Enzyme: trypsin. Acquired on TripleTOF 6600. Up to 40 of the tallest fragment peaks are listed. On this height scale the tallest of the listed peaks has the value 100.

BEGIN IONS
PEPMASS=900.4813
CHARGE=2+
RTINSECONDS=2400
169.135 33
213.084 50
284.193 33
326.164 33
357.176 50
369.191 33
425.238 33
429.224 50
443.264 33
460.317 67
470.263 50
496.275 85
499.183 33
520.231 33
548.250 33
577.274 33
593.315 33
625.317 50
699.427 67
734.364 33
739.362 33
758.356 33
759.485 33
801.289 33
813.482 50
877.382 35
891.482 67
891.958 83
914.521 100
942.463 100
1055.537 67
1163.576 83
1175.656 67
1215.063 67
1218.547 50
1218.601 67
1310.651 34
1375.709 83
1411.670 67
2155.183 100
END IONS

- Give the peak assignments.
  460.317 -> y4, 699.427 -> y7 +PAA, 813.482 -> y8 +N, 914.521 -> y9 +T, 1175.656 -> y11 +NF, 1375.709 -> y13 +AE, 425.238 -> b4, 496.275 -> b5 +A, 625.317 -> b6 +E, 739.362 -> b7 +N, 169.135 -> a2, 891.482 -> precursor-H2O^2+, 891.958 -> precursor-NH3^2+

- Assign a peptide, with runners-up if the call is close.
  VPDLAENFTNPAASLLK 99%

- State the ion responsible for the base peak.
  m/z 914.521, ion y9, the last 9 residues (TNPAASLLK), charge 1+.

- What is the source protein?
  AP-1 complex subunit gamma (CEY00_Acc14188, A0A2R6QR59), residues 171 to 187 (other genes whose proteins hold it: 1).